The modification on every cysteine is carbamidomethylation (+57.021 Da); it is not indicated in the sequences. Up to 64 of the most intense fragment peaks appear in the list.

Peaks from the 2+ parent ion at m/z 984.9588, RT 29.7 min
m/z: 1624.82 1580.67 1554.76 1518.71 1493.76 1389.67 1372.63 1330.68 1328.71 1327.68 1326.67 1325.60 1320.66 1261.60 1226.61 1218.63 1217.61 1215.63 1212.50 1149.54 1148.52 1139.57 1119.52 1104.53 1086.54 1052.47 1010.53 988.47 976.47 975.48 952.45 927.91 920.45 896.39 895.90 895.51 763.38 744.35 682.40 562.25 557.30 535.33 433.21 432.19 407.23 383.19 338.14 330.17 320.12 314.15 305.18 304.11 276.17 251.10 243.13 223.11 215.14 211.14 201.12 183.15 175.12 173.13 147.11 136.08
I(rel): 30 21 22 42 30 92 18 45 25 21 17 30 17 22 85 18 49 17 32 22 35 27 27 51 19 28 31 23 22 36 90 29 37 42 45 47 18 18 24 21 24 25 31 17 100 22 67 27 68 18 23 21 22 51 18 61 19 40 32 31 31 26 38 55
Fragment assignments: y1 +K at 147.11, y3 +PY at 407.23, y4 +K at 535.33, y5 +F at 682.40, y8 +GGV at 895.51, y9 +D at 1010.53, y10 +E at 1139.57, y11 +S at 1226.61, y12 +Y at 1389.67, y13 +E at 1518.71, b2 +SY at 251.10, b3 +S at 338.14, y12-NH3 at 1372.63, b3-H2O at 320.12, b4-H2O at 433.21, b5-H2O at 562.25, a2 at 223.11, int SL-CO at 173.13, int SL at 201.12, int LE-CO at 215.14, int LE at 243.13, int FK at 276.17, int SLE at 330.17, Y immonium at 136.08
Peptide matches:
  SYSLEYSEDGGVFKPYK [90%]
Modified residues: none | Calculated monoisotopic mass: 1967.9153 Da | Backbone bonds with an ion: 12 of 16

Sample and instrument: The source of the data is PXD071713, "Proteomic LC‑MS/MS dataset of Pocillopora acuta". The sample comes from Pocillopora acuta. Digestion: trypsin. Mass spectrometer Q Exactive HF, fragmentation HCD.